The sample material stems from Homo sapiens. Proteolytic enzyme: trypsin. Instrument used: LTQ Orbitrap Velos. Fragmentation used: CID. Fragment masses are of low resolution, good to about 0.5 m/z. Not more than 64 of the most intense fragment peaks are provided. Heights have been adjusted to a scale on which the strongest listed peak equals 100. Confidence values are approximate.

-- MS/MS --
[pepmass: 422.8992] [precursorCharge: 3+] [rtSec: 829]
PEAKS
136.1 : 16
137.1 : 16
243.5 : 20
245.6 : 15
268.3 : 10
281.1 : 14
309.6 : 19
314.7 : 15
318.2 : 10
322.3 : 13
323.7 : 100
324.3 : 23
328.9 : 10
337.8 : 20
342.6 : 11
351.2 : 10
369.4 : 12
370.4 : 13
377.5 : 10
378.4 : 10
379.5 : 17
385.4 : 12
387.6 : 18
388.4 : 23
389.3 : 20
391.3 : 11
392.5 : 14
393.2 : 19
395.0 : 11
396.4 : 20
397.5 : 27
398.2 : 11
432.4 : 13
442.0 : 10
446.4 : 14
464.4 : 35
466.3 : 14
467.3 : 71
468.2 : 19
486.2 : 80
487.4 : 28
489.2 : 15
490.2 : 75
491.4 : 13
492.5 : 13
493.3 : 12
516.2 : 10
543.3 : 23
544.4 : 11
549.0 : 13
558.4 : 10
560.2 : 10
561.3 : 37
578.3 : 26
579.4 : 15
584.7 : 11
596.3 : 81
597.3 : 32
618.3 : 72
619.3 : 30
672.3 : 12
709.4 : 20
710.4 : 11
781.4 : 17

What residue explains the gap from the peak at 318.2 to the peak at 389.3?
The residue matching the gap of 71.1 is alanine (A), residue mass 71.0.

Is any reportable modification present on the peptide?
Yes, the peptide has a heavy SILAC label on R11.

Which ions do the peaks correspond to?
mz,ion
318.2,y(2)
389.3,y(3)
486.2,y(4)
464.4,b(4)
561.3,b(5)
281.1,b(5) 2+
618.3,b(6)
309.6,b(6) 2+
781.4,b(7)
391.3,b(7) 2+
466.3,y(8) 2+ or b(9)-H2O 2+
136.1,Imm-Y
487.4,y(4) M+1
619.3,b(6) M+1

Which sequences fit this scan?
HVVQPGYPAHR(+6)
Probability correct: 99%

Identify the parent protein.
Dephospho-CoA kinase domain-containing protein (DCAKD, Q8WVC6), residues 37 to 47.

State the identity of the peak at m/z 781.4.
The signal at m/z 781.4 corresponds to b(7), namely the first 7 residues (HVVQPGY), charge 1+.

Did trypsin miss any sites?
It has none.

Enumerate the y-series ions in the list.
y2, y3 and y4.